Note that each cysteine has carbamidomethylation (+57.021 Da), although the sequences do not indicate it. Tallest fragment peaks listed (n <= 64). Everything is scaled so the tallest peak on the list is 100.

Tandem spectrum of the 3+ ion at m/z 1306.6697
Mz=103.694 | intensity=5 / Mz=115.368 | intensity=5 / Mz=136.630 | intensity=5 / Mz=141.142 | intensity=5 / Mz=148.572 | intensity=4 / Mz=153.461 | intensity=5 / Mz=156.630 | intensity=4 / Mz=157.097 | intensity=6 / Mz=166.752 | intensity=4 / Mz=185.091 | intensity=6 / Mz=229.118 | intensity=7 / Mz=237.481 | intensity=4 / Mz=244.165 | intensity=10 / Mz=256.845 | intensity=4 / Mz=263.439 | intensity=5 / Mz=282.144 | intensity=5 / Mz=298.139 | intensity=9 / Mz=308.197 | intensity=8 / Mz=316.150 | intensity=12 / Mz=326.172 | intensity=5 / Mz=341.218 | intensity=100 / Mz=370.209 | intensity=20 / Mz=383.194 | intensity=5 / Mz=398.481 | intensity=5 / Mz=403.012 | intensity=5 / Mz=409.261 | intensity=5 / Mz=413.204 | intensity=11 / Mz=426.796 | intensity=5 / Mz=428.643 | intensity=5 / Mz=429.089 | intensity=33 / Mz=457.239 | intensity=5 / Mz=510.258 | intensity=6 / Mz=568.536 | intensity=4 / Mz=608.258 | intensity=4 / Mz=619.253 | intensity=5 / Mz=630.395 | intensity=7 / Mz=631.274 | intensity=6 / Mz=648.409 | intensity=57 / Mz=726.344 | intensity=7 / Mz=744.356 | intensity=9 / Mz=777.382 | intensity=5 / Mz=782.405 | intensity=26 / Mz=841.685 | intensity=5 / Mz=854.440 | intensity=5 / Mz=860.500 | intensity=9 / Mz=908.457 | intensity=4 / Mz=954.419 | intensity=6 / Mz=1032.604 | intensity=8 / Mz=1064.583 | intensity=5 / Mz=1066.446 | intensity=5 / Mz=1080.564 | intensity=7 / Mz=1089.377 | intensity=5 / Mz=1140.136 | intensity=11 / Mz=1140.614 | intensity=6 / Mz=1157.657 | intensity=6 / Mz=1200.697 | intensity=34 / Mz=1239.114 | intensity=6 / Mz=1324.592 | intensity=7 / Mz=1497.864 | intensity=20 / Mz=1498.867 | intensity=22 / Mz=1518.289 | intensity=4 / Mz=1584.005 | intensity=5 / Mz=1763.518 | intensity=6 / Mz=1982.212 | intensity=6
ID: LDSPPSFDNTTYTSLPLDSPSGKPSLPAPSSLPPLPPK, 90%
Mods: none | Share of listed intensity explained: 58% | Cleavages seen: 12 of 37 | Source protein: Trem-like transcript 1 protein (TREML1, Q86YW5) | Species: Homo sapiens | Observed mass: 3916.987 Da | Order not shown by the fragments: L1-D2, S6-F7, D8-L15, P16-K23, P24-L26, P27-A28, P29-L32, P33-L35, P37-K38
Ions assigned: 244.165 = y_2, 341.218 = y_3, 648.409 = y_6, 1032.604 = y_10, 1200.697 = y_12, 1497.864 = y_15, 1140.136 = y_23 2+, 229.118 = b_2, 316.150 = b_3, 413.204 = b_4, 510.258 = b_5, 744.356 = b_7, 298.139 = b_3-H2O, 726.344 = b_7-H2O, 157.097 = int SP-CO, 185.091 = int SP, 282.144 = int SPP, 308.197 = int LPP, 326.172 = int PLD, 370.209 = int PSGK, 1498.867 = y_15 M+1

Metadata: Sample origin: Homo sapiens. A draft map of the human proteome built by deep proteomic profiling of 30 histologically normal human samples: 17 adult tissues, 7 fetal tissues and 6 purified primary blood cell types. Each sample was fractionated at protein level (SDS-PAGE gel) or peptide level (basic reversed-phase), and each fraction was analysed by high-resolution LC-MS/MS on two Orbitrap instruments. The sample: clinical group: histologically normal; time: adult; material: platelets; extract: SDS-PAGE gel protein fractionation; method: gel fractionation, LTQ Orbitrap Velos; fraction: 22. Proteolysis: trypsin. The peptide ions were fragmented by HCD.